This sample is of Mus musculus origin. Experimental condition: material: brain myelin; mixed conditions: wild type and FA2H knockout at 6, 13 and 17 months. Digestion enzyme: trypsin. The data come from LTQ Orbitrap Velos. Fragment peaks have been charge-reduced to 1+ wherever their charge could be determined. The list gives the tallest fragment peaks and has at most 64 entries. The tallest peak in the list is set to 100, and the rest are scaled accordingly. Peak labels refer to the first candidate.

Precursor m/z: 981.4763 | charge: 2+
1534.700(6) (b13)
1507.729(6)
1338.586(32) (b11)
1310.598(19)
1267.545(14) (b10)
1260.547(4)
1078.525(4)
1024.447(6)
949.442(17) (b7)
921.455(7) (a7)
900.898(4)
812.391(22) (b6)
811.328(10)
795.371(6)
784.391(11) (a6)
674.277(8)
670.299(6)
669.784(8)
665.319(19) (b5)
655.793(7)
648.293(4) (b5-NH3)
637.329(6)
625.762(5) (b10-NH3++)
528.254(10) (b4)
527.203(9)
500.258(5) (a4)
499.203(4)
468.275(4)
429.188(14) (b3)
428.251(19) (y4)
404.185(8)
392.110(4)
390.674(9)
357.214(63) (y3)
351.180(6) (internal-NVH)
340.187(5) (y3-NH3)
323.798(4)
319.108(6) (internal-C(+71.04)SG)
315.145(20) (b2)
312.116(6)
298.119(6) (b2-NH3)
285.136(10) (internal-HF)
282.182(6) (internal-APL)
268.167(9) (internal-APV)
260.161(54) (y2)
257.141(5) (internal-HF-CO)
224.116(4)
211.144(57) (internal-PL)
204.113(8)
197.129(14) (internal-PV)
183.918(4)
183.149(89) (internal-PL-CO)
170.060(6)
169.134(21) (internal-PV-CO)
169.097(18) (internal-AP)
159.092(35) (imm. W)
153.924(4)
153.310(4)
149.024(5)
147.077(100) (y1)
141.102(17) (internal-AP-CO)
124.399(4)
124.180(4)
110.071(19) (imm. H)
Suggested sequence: WQNVHFHC(+71.04)SGAPVAPLQ
Posterior probability: 99%
Mods: propionamide on C8 | Formula: C89H128N26O23S | Theoretical neutral mass: 1960.9366 Da | Share of listed intensity explained: 80% | Bonds covered: 12 of 16